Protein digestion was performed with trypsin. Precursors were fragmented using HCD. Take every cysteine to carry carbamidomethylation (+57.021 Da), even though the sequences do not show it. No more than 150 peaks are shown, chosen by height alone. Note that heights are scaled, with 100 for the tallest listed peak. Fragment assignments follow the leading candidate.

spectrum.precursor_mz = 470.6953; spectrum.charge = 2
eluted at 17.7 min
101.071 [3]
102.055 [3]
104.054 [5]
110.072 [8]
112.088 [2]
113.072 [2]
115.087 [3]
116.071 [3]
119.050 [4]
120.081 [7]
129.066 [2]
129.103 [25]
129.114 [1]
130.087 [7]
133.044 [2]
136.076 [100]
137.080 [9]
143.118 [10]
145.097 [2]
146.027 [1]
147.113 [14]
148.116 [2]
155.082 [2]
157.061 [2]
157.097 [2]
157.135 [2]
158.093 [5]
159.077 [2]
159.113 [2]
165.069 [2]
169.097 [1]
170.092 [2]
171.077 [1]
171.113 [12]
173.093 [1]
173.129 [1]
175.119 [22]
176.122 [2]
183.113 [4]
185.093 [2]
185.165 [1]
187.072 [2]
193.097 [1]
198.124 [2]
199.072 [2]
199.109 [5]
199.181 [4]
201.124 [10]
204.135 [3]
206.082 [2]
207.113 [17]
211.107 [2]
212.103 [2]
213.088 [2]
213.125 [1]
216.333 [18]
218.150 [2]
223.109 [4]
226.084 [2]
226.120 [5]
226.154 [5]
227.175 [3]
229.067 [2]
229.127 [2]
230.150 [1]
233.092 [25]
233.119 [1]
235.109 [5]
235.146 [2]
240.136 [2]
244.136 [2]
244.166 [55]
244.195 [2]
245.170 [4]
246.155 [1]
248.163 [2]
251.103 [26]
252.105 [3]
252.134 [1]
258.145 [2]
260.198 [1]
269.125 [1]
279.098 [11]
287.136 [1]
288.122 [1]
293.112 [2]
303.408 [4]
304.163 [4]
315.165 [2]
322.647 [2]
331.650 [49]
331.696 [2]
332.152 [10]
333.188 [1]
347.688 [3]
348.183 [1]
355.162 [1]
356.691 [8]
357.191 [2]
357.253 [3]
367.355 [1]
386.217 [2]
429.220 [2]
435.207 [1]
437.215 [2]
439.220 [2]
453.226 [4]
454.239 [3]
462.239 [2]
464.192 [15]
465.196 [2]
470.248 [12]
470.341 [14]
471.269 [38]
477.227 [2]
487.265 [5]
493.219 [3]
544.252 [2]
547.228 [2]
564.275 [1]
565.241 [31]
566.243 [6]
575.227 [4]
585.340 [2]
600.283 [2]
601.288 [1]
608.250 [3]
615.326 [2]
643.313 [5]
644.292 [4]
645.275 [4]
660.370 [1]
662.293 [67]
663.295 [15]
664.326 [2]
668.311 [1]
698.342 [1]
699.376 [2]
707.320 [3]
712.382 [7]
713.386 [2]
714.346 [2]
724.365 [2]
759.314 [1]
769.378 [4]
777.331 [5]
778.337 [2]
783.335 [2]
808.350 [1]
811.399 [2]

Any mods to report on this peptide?
None.

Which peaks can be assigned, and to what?
175.119 -> y(1) | 304.163 -> y(2) | 464.192 -> y(3) | 565.241 -> y(4) | 662.293 -> y(5) | 331.650 -> y(5)++ | 279.098 -> b(2) | 158.093 -> y(1)-NH3 | 287.136 -> y(2)-NH3 | 547.228 -> y(4)-H2O | 322.647 -> y(5)-H2O++ | 759.314 -> y(6)-H2O | 251.103 -> a(2) | 171.113 -> internal PT-CO | 185.093 -> internal DP-CO | 199.109 -> internal PT | 213.088 -> internal DP | 102.055 -> E immonium | 112.088 -> R-NH3 immonium | 129.114 -> R immonium | 133.044 -> C(cam) immonium | 136.076 -> Y immonium | 137.080 -> Y immonium isotope | 176.122 -> y(1) isotope | 252.105 -> a(2) isotope | 332.152 -> y(5)++ isotope | 465.196 -> y(3) isotope | 566.243 -> y(4) isotope | 663.295 -> y(5) isotope

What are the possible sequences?
YDPTCER
Reliability: firm

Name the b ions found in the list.
b2.

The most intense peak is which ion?
The identity of the m/z 136.076 peak is Y immonium: the immonium ion of tyrosine.

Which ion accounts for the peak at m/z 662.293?
m/z 662.293 is assigned as y(5), that is, the last 5 residues (PTCER), charge 1+.

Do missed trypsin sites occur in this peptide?
Count: 0.